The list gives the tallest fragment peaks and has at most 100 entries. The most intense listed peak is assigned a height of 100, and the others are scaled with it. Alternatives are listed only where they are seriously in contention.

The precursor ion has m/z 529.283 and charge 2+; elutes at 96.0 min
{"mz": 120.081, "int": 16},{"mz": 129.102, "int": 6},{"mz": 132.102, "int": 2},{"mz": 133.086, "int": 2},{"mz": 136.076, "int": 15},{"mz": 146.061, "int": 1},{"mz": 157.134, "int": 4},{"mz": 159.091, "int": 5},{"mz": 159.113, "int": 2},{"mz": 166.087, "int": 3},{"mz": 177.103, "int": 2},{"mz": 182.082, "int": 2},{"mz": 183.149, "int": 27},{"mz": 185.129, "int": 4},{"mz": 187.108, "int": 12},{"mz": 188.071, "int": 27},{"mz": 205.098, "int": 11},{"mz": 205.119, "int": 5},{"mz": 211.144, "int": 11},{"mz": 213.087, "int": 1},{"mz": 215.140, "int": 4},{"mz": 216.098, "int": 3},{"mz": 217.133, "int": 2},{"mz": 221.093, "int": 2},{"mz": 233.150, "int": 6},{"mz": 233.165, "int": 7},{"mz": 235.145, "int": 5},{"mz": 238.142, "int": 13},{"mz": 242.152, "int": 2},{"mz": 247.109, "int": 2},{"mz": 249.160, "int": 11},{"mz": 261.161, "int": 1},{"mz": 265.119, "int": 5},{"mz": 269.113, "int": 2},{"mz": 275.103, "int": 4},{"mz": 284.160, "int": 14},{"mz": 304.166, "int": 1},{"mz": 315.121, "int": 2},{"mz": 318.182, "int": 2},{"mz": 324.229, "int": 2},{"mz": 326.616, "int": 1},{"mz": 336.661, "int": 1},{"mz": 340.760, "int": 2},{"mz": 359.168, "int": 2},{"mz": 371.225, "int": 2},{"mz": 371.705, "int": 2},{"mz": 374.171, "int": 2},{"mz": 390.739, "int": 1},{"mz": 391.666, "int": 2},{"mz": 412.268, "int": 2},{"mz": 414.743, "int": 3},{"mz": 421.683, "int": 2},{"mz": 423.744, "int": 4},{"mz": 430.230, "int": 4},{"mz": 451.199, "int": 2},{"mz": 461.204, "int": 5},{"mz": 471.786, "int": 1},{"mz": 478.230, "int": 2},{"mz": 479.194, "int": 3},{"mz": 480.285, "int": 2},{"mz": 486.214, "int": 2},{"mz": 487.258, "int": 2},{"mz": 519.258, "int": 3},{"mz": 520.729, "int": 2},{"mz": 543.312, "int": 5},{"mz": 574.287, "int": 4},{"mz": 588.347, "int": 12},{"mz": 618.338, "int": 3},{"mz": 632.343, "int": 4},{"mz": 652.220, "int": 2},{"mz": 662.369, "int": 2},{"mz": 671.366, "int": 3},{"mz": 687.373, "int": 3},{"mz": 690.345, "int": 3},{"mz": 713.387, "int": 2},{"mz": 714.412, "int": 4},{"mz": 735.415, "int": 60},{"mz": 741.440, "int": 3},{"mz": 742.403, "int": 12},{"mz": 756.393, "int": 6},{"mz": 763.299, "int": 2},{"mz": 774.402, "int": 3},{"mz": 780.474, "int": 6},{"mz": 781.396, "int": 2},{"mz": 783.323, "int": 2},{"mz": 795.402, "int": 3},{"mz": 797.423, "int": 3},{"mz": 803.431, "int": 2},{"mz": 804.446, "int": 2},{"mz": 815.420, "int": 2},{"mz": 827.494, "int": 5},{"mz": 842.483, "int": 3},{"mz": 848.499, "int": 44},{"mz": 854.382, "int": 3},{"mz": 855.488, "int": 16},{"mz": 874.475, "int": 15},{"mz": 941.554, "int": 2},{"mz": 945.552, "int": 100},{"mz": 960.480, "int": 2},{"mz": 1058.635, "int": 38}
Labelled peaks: 187.11: y2+ +PA | 284.16: y3+ +P | 461.20: b4+ | 574.29: b5+ +I | 687.37: b6+ +I | 774.40: b7+ +S | 756.39: b7-H2O+ | 304.17: a3+ | 120.08: imm. F
Putative peptide: SPFEIISPPA
Confidence: fairly confident
Modified residues: none
Molecular formula: C50H76N10O15
Theoretical neutral mass: 1056.5492 Da
Matched intensity: 9%
Backbone bonds with an ion: 5 of 9
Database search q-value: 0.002
Species: Homo sapiens
Measured neutral mass: 1056.551 Da

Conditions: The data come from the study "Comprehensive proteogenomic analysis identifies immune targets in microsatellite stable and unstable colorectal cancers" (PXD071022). The sample is from Homo sapiens. Conditions of this sample: material: primary tumor tissue (colon); clinical group: colorectal adenocarcinoma; extract: HLA class I peptides (W6/32 immunoprecipitation). Enzyme: none (no digestion step). Acquisition was done on Orbitrap Ascend.